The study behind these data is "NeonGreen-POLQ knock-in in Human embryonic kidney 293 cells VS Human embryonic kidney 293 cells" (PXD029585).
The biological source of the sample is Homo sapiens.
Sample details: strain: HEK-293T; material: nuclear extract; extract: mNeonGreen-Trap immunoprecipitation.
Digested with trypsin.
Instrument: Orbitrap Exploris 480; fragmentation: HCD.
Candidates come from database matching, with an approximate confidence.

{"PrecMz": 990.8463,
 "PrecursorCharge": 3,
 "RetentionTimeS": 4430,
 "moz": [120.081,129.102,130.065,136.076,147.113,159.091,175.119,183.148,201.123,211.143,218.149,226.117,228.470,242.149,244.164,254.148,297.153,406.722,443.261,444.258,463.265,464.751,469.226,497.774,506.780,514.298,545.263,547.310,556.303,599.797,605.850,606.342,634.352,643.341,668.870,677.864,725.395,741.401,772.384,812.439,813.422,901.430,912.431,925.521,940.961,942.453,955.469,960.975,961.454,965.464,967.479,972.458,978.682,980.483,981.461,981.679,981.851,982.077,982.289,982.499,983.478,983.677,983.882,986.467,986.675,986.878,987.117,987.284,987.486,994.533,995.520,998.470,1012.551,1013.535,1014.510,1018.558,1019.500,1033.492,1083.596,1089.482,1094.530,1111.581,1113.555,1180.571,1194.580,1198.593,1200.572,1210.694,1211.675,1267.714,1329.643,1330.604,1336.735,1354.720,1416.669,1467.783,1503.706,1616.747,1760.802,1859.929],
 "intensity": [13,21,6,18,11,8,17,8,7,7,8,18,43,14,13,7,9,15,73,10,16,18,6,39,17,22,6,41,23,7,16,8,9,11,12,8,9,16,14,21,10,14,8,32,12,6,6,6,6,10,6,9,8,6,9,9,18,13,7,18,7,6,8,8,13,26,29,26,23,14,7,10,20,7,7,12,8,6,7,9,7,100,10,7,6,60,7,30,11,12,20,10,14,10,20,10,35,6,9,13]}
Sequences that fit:
1. RLSAQGQAISVVGSLSSMSPLEEEAPQAK | 99%
Modifications: none | Elemental formula: C125H212N36O45S | Monoisotopic mass: 2969.5128 Da | Error: +1.4 ppm | Matched intensity: 48% | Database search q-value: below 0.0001 | Protein: Symplekin (SYMPK, Q92797) | Protein's organism: Homo sapiens
Fragment assignments: 129.102 (y1-18), 147.113 (y1), 183.148 (int. PL-28), 201.123 (y2-17), 211.143 (int. PL), 218.149 (y2), 226.117 (int. PQ), 297.153 (int. APQ), 406.722 (b8^2), 443.261 (y4), 463.265 (b9^2), 469.226 (int. PLEE), 497.774 (b10-18^2), 506.780 (b10^2), 514.298 (y5), 547.310 (b11-18^2), 599.797 (y11^2), 605.850 (b12^2), 634.352 (b13^2), 643.341 (y6), 668.870 (b14-18^2), 741.401 (b7), 772.384 (y7), 812.439 (b8), 901.430 (y8), 925.521 (b9), 994.533 (b10-18), 995.520 (b10-17), 1012.551 (b10), 1014.510 (y9), 1094.530 (y10-17), 1180.571 (y11-18), 1198.593 (y11), 1210.694 (b12), 1267.714 (b13), 1329.643 (y12), 1336.735 (b14-18), 1416.669 (y13), 1503.706 (y14)